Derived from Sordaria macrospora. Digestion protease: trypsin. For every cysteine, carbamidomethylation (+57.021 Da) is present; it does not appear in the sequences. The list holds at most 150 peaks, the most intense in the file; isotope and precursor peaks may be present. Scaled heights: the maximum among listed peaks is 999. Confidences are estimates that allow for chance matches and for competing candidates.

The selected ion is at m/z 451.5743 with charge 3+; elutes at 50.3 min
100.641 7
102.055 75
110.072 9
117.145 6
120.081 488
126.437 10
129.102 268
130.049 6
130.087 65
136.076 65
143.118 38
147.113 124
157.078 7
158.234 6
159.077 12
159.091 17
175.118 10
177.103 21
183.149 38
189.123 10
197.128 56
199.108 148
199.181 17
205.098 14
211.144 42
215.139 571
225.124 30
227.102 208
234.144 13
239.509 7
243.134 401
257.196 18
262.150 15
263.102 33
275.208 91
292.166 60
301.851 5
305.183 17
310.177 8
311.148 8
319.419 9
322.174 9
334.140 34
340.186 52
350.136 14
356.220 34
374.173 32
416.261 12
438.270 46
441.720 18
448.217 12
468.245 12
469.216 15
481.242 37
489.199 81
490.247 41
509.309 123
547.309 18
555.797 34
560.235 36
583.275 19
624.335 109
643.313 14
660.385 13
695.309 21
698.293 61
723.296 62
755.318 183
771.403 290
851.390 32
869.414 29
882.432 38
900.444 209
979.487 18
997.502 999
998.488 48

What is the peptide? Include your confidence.
IELPEFDAYKK (confidence 0.99)

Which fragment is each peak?
147.113 (y1), 275.208 (y2), 438.270 (y3), 509.309 (y4), 624.335 (y5), 771.403 (y6), 900.444 (y7), 997.502 (y8), 555.797 (y9++), 243.134 (b2), 356.220 (b3), 129.102 (y1-H2O), 130.087 (y1-NH3), 257.196 (y2-H2O), 882.432 (y7-H2O), 441.720 (y7-H2O++), 979.487 (y8-H2O), 490.247 (y8-H2O++), 225.124 (b2-H2O), 215.139 (a2), 183.149 (internal LP-CO), 199.108 (internal PE-CO), 211.144 (internal LP), 227.102 (internal PE), 263.102 (internal FD), 292.166 (internal YK), 322.174 (internal ELP-H2O), 334.140 (internal FDA), 340.186 (internal ELP), 350.136 (internal DAY), 374.173 (internal PEF), 489.199 (internal PEFD), 560.235 (internal PEFDA), 723.296 (internal PEFDAY), 102.055 (imm E), 120.081 (imm F), 136.076 (imm Y)